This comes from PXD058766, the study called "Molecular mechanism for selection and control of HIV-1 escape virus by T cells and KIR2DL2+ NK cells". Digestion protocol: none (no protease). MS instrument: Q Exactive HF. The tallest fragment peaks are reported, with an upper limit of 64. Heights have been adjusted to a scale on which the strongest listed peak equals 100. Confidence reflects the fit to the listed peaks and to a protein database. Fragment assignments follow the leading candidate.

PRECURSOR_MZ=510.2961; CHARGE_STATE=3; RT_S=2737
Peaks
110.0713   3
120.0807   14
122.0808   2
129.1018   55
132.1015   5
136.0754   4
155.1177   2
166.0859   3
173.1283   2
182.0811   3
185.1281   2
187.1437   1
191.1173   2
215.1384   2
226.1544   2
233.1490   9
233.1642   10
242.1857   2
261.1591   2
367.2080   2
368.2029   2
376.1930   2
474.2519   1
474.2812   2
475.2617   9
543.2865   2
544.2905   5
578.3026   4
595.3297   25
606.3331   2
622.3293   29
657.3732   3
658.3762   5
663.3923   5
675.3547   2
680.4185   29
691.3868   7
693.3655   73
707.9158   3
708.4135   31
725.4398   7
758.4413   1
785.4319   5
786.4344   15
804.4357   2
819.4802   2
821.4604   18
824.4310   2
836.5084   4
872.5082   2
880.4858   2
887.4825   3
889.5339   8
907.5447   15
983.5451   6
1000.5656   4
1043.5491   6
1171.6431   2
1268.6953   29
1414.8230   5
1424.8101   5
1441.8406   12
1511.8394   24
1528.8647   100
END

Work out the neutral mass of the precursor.
1527.866 Da, where the mass equals 3 times (m/z − 1.00728).

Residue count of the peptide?
13 amino acid residues.

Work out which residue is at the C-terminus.
Serine (S)

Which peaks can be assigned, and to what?
y3	376.1930
y4	475.2617
y5	622.3293
y6	693.3655
y7	821.4604
y12	1414.8230
y12^2+	707.9158
b3	368.2029
b5	595.3297
b6	708.4135
b7	836.5084
b8	907.5447
y6-H2O	675.3547
y7-NH3	804.4357
b5-NH3	578.3026
b6-NH3	691.3868
b7-NH3	819.4802
b8-H2O	889.5339
a6	680.4185
parent	1528.8647
internal AFVR	474.2812
imm. F	120.0807

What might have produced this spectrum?
#1 NPRLNIKAFVRNS 99%